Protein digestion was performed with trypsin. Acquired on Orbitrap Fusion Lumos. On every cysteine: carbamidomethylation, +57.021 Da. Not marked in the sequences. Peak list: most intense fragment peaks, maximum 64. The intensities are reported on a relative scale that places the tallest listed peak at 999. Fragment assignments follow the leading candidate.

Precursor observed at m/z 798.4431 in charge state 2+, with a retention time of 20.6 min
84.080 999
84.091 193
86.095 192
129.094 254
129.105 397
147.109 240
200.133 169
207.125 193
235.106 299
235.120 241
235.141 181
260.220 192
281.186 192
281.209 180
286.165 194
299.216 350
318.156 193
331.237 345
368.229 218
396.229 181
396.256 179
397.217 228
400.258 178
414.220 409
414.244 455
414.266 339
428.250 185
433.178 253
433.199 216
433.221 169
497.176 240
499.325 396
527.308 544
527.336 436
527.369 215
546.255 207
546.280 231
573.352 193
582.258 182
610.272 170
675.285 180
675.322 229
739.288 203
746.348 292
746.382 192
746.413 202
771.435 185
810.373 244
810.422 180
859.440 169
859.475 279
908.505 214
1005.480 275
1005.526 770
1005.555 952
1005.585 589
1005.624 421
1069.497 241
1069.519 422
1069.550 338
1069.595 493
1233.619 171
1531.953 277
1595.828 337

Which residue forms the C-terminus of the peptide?
Lysine [K].

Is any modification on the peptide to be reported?
Yes, this peptide has oxidation on M8.

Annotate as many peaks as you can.
y1 at 147.109, y3 at 331.237, y5 at 573.352, y9 at 1069.550, b2 at 200.133, b3 at 299.216, b4 at 414.244, b5 at 527.308, y1-H2O at 129.105, y9-CH4SO at 1005.526, b3-H2O at 281.186, b4-H2O at 396.229, b4-NH3 at 397.217, b9-H2O at 1005.480, a5 at 499.325, precursor at 1595.828, imm. K-NH3 at 84.080, imm. L/I at 86.095

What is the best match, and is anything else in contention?
KAVDIPHM[Oxidation]DIEALK - 95%

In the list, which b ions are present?
b2, b3, b4 and b5.

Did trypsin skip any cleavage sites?
Number missed: 1, directly after K1.

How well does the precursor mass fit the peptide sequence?
The calculated value is m/z 798.4267, and the resulting error is +20.5 ppm.

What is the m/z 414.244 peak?
m/z 414.244, ion b4, the first 4 residues (KAVD), charge 1+.